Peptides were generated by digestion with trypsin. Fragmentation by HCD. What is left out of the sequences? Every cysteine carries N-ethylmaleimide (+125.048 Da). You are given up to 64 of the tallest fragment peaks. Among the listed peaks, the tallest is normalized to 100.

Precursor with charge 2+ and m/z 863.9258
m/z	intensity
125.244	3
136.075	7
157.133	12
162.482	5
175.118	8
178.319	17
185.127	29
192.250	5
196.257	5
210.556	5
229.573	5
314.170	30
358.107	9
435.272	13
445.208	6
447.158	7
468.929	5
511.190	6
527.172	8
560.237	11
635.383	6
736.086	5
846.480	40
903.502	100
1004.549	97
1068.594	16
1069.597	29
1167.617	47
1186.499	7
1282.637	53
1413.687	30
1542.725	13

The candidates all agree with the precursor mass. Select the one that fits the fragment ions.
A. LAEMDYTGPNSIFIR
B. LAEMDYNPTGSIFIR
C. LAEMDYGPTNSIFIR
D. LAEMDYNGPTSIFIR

A
Counting the matched b and y ions gives 14 for A, 12 for B, 12 for C and 12 for D.

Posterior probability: 99%
Peaks accounted for: 136.075 (imm(Y)); 157.133 (a2); 175.118 (y1); 185.127 (b2); 314.170 (b3); 435.272 (y3); 445.208 (b4); 560.237 (b5); 635.383 (y5); 846.480 (y7); 903.502 (y8); 1004.549 (y9); 1167.617 (y10); 1282.637 (y11); 1413.687 (y12); 1542.725 (y13)